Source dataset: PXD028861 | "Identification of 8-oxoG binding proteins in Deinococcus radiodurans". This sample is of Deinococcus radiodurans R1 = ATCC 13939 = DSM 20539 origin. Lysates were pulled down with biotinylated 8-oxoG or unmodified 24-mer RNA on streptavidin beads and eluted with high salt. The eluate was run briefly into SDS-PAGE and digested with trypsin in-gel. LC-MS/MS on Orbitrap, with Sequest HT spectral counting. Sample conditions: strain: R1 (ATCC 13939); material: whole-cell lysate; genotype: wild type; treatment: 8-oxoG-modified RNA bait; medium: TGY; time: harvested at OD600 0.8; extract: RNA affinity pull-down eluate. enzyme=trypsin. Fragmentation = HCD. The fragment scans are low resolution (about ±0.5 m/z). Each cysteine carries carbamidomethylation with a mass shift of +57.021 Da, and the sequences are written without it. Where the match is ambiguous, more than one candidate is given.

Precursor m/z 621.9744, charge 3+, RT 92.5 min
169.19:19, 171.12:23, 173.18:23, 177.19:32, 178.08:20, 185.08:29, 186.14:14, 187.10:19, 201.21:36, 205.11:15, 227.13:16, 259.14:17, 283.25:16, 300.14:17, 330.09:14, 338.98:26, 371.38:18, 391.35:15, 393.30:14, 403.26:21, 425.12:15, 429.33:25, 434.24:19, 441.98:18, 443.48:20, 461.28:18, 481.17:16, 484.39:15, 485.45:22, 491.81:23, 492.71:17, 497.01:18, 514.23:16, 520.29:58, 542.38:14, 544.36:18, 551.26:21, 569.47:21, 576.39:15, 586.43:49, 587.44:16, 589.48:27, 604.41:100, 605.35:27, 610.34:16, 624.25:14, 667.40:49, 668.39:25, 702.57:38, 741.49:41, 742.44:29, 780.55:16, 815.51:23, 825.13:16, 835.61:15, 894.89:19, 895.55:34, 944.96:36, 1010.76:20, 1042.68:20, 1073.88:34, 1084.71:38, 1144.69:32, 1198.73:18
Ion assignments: y3 +SER 391.35, y4 +E 520.29, y5 +F 667.40, y6 +L 780.55, y7 +D 895.55, b6 741.49, b6^2+ 371.38, b8^2+ +LD 485.45, b9 +D 1084.71, a2 201.21, y5 13C 668.39
Assignment: IDRLNELDDLFESER (0.99)
Mods: none; Chemical formula: C79H126N22O30; Monoisotopic mass: 1862.9010 Da; Error: +0.2 ppm; Intensity explained: 23%; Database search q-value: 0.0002; Measured neutral mass: 1862.901 Da; Residues the ladder does not order: I1-E6, L7-D8, S13-R15